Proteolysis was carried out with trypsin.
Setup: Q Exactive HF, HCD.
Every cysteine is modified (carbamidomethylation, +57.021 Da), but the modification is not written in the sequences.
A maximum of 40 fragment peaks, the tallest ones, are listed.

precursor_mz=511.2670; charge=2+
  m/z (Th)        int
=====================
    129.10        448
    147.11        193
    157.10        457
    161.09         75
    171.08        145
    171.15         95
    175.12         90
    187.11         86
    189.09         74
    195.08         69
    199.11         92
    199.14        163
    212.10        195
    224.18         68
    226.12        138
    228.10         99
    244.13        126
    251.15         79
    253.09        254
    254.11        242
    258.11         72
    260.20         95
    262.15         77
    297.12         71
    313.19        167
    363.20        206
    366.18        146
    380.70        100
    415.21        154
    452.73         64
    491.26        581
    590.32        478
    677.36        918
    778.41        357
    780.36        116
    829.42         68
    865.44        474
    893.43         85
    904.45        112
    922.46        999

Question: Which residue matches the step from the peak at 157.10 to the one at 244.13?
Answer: Difference 87.03, in line with serine (S) (residue mass 87.03).

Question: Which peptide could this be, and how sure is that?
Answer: VGSTSVQTSR [0.99]

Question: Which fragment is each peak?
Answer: y9 = 922.46 | y6 = 677.36 | y4 = 491.26 | y5 = 590.32 | y8 = 865.44 | b2 = 157.10 | a2 = 129.10 | y7 = 778.41 | y3 = 363.20 | internal ST-18 = 171.08 | b3-18 = 226.12 | b3 = 244.13 | y9-18 = 904.45 | y7-18(2+) = 380.70 | y1 = 175.12 | internal SV = 187.11 | y2 = 262.15 | internal ST-28 = 161.09 | internal ST = 189.09 | y9-18(2+) = 452.73

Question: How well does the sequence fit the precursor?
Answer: The theoretical m/z is 511.2673, which gives an error of -0.5 ppm.